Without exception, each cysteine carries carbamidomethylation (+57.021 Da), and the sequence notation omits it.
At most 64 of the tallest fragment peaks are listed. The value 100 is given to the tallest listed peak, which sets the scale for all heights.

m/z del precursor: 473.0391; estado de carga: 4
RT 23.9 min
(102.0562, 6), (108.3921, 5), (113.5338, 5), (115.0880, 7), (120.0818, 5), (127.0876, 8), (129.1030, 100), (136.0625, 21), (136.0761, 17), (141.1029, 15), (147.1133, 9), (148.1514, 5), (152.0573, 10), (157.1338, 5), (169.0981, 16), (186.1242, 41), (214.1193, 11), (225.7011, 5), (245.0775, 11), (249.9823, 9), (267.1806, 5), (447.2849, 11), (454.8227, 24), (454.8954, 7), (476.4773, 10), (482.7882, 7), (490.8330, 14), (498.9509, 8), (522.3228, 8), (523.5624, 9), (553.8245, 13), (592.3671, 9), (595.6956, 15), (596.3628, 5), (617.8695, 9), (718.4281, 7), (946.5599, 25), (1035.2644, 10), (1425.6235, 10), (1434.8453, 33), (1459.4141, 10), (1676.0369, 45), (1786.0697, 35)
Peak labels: 147.1133 = y1 | 482.7882 = y8++ | 553.8245 = y10++ | 617.8695 = y11++ | 1434.8453 = y13 | 1676.0369 = y15 | 592.3671 = y16+++ | 214.1193 = b2 | 447.2849 = b13+++ | 129.1030 = y1-H2O | 946.5599 = y8-H2O | 186.1242 = a2 | 120.0818 = imm. F
Best hit: NVLKVTKAAGTKKQFQK
Confidence: 0.99
Next best: none
PTMs: none; Molecular formula: C85H149N25O23; Mass error: +0.8 ppm; Cleavages seen: 8 of 16; Measured neutral mass: 1888.127 Da

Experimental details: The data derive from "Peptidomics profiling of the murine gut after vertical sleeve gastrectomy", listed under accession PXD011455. Species: Mus musculus. Sample details: extract: 80% acetonitrile supernatant, HLB solid phase extraction, reduced and alkylated peptides. The experiment did not involve protease digestion of the sample. Run on Q Exactive.